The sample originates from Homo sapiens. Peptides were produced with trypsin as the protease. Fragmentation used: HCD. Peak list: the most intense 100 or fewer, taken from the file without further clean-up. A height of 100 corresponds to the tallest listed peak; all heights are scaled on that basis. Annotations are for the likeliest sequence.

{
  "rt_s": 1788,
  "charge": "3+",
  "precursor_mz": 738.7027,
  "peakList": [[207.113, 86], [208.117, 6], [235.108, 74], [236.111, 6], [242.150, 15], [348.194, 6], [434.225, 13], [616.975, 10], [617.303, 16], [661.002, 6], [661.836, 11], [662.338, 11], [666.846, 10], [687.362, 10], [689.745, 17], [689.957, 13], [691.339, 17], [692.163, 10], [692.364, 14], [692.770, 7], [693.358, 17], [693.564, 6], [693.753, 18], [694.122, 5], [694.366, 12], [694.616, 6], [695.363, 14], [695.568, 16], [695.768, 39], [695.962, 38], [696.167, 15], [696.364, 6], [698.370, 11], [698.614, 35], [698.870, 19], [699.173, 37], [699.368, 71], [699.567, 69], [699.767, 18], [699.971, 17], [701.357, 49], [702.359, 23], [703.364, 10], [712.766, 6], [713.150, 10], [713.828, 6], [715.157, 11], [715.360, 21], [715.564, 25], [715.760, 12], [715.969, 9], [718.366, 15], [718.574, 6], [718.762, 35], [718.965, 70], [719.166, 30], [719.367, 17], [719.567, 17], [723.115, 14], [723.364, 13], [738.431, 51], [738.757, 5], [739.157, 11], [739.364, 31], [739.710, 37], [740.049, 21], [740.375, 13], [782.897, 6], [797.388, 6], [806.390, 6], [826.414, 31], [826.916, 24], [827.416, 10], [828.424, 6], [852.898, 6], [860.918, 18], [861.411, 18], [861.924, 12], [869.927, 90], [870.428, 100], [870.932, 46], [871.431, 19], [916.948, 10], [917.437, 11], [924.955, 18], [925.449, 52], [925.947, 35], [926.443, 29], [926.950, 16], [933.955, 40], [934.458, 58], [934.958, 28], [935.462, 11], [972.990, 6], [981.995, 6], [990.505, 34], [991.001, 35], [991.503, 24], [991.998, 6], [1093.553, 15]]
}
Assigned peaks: a2 207.113, a2 isotope 208.117, b2 235.108, b2 isotope 236.111, b3 348.194, y4 434.225, y11++ 661.836, y11++ isotope 662.338, y12++ 718.366, y13++ 782.897, y14++ 826.414, y14++ isotope 826.916, y14++ 2nd isotope 827.416, y15-H2O++ 860.918, y15++ 869.927, y15++ isotope 870.428, y15++ 2nd isotope 870.932, y15++ 3rd isotope 871.431, y16-H2O++ 924.955, y16-NH3++ 925.449, y16-NH3++ isotope 925.947, y16-NH3++ 2nd isotope 926.443, y16-NH3++ 3rd isotope 926.950, y16++ 933.955, y16++ isotope 934.458, y16++ 2nd isotope 934.958, y16++ 3rd isotope 935.462, y17++ 990.505, y17++ isotope 991.001, y17++ 2nd isotope 991.503, y17++ 3rd isotope 991.998, y9 1093.553
Sequence: SFIQSSELTQHQRTHTGEK
Confidence: confident, 99%
Also possible: none close
Modifications: none | Chemical formula: C93H148N30O33 | Theoretical neutral mass: 2213.0825 Da | Mass error: +1.7 ppm | Protein match: Zinc finger protein 629 (ZNF629, Q9UEG4) | Position in protein: 326-344 | Species: Homo sapiens | Order not fixed by the main ion series: S1-F2, T9-Q10, H11-H15, T16-K19